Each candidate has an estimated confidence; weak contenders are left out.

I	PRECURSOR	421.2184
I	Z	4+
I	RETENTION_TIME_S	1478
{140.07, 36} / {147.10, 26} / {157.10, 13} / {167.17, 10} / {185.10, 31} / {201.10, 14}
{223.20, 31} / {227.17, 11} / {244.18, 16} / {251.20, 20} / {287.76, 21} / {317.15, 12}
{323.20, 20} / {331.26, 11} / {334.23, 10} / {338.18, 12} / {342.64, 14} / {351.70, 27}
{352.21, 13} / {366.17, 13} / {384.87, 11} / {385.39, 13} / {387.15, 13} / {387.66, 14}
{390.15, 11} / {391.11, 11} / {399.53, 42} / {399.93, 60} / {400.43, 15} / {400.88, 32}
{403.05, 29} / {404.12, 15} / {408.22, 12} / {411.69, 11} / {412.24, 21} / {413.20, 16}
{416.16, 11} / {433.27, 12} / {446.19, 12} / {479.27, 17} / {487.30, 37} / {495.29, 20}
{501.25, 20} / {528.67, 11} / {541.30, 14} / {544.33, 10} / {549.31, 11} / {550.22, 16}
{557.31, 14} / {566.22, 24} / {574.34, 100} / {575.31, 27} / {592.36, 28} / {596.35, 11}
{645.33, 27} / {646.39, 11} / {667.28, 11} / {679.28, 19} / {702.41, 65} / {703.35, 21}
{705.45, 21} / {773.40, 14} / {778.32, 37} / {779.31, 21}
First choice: ETAEHLDLAGASSRPK
Estimated probability: 99%
Elemental formula: C70H116N22O26
Bonds covered: 8 of 15
Protein: Liprin-beta-1 (PPFIBP1, Q86W92)
Species: Homo sapiens
What each peak is:
147.10: y1
227.17: y2-NH3
244.18: y2
387.15: y8^2
487.30: y4
501.25: y10^2
550.22: b5-H2O
557.31: y5-NH3
574.34: y5
575.31: y5 isotope
645.33: y6
646.39: y6 isotope
702.41: y7
703.35: y7 isotope
773.40: y8
778.32: b7-H2O
779.31: b7-H2O isotope

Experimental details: The sample originates from Homo sapiens. Sample conditions: clinical group: ovarian surgery patients. The peptides come from proteins digested with trypsin. The instrument was Orbitrap Eclipse, and the fragmentation method was HCD. Fragment tolerance: 0.5 m/z.